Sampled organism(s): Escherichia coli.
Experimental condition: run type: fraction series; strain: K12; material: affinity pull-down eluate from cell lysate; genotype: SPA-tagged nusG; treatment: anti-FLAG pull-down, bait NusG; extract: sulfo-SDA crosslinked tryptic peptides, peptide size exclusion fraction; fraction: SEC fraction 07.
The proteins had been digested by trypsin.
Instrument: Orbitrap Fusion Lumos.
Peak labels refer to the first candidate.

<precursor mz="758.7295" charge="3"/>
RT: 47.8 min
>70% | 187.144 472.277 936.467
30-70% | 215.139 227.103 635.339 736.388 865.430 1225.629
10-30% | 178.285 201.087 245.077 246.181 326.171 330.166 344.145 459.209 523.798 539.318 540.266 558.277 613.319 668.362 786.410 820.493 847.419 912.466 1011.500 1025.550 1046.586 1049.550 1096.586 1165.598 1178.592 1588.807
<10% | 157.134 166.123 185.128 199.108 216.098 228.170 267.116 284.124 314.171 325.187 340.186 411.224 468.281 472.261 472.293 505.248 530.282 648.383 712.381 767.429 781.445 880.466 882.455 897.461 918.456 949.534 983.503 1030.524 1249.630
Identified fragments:
m/z 246.181: y2 +VK
m/z 472.277: y4 +PE
m/z 635.339: y5 +Y
m/z 736.388: y6 +T
m/z 865.430: y7 +E
m/z 936.467: y8 +A
m/z 1049.550: y9 +L
m/z 1178.592: y10 +E
m/z 1249.630: y11 +A
m/z 1588.807: y14 +PEI
m/z 1030.524: y18^2+
m/z 215.139: b2 +TL
m/z 330.166: b3 +D
m/z 459.209: b4 +E
m/z 558.277: b5 +V
m/z 912.466: b8 +KPE
m/z 1025.550: b9 +I
m/z 1096.586: b10 +A
m/z 1225.629: b11 +E
m/z 613.319: b11^2+
m/z 228.170: y2-18
m/z 847.419: y7-18
m/z 918.456: y8-18
m/z 540.266: b5-18
m/z 668.362: b6-18
m/z 187.144: a2
m/z 530.282: a5
m/z 157.134: int IA-28
m/z 185.128: int IA
m/z 199.108: int PE-28
m/z 201.087: int AE
m/z 227.103: int PE
m/z 245.077: int DE
m/z 314.171: int EIA
m/z 326.171: int PEV
m/z 340.186: int PEI
m/z 344.145: int DEV
m/z 411.224: int PEIA
m/z 468.281: int KPEI
Peptide: TLDEVKPEIAELAETYPEVK, 99%
Mods: none
Formula: C102H164N22O36
Calculated mass: 2273.1679 Da
Matched intensity: 79%
Backbone bonds with an ion: 15 of 19
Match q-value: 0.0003
From protein: Acyl-[acyl-carrier-protein]--UDP-N-acetylglucosamine O-acyltransferase (lpxA, Q8X8X8)